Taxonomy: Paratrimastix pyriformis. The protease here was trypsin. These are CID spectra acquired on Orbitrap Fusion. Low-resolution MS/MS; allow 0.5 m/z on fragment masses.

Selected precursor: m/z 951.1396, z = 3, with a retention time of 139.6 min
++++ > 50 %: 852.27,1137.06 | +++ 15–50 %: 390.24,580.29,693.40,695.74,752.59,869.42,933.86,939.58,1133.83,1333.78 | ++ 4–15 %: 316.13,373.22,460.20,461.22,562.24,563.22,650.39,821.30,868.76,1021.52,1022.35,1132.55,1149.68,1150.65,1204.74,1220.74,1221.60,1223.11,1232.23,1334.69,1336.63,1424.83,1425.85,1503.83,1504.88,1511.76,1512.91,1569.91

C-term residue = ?
Arginine, symbol R.

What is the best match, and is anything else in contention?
{"[TMT6plex]-LALNTC[Carbamidomethyl]C[Carbamidomethyl]AAEGLQAQAEQLW[Trp->Kynurenin]SQR": 0.90}

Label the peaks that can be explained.
373.22 y3-NH3
390.24 y3
580.29 y4
693.40 y5
695.74 b11 2+
752.59 b12 2+
821.30 y6
852.27 b14 2+
1021.52 y8
1022.35 y8 M+1
1132.55 y9-NH3
1133.83 b8
1137.06 b19 2+
1149.68 y9
1150.65 y9 M+1
1204.74 b9
1220.74 y10
1221.60 y10 M+1
1333.78 b10
1334.69 b10 M+1
1503.83 b12
1504.88 b12 M+1

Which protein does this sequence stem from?
Narbonolide/10-deoxymethynolide synthase PikA1 (PAPYR_8948, A0ABQ8U9J5), residues 7523 to 7545.